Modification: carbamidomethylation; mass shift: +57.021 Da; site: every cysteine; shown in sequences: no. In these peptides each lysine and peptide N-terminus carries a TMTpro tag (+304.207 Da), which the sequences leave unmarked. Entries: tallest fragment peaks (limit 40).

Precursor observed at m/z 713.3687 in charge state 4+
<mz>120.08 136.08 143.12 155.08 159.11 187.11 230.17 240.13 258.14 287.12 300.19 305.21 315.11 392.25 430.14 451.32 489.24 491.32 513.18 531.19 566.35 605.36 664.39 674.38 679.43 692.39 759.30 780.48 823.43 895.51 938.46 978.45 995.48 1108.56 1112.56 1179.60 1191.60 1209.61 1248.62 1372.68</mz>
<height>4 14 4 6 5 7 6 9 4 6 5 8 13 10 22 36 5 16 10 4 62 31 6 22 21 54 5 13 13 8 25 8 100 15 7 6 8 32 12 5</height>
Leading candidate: SVNSMDGLASVLYPGCDTLDK [high, 99%]
PTMs: only the fixed ones
Theoretical neutral mass: 2849.4436 Da
Precursor error: +0.7 ppm
Bond coverage: 17 of 20
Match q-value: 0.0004
Source protein: Fatty acid CoA ligase Acsl3 (Acsl3, Q63151)
Measured neutral mass: 2849.446 Da
Fragment assignments:
- 136.08: immonium Y
- 155.08: int(PG)
- 159.11: int(SV-CO)
- 187.11: int(SV)
- 240.13: int(ASV-H2O)
- 258.14: int(ASV)
- 300.19: int(SVL)
- 305.21: intact tag
- 315.11: int(PGC)
- 392.25: b1
- 430.14: int(PGCD)
- 451.32: y1
- 491.32: b2
- 531.19: int(PGCDT)
- 566.35: y2
- 605.36: b3
- 664.39: a4
- 674.38: b4-H2O
- 679.43: y3
- 692.39: b4
- 780.48: y4
- 823.43: b5
- 895.51: y5
- 938.46: b6
- 978.45: b7-NH3
- 995.48: b7
- 1108.56: b8
- 1112.56: y7
- 1179.60: b9
- 1191.60: y8-H2O
- 1209.61: y8
- 1248.62: b10-H2O
- 1372.68: y9

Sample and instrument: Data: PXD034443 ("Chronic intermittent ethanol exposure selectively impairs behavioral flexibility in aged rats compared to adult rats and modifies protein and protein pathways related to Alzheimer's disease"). The sample was sourced from Rattus norvegicus. Sample conditions: material: hippocampus; time: young adult (8 weeks old at start); tmt mix: ethanol gavage and water gavage rats; fraction: 4. Proteolysis was carried out with trypsin. What were the spectra measured on? Q Exactive HF.